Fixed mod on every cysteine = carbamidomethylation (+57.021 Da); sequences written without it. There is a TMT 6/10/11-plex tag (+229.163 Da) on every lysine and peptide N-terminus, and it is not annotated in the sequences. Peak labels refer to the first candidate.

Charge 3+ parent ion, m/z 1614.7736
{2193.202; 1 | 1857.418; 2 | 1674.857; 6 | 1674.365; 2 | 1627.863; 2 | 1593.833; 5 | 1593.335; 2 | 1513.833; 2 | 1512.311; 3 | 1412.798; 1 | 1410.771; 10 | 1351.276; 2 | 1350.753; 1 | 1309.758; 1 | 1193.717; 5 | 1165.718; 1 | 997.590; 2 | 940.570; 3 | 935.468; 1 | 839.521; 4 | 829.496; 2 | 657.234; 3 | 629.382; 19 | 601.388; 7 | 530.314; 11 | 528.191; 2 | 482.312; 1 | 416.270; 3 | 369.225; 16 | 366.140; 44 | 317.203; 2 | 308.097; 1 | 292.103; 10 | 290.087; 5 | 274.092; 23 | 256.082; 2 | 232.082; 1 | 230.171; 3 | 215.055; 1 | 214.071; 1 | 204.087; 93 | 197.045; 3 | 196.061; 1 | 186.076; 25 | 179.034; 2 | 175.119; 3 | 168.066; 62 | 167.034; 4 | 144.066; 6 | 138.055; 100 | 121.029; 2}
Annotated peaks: nothing assigned
Call: none found
Observed mass: 4841.299 Da

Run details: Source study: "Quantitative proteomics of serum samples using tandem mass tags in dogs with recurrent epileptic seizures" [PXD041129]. organism=Canis lupus. Serum proteins reduced, alkylated, acetone precipitated, trypsin digested, TMT six-plex labeled, combined with internal standard pool; nanoLC C18 120 min gradient, Q Exactive Plus DDA Top8. Recorded for this sample: material: serum. Proteolytic enzyme: trypsin.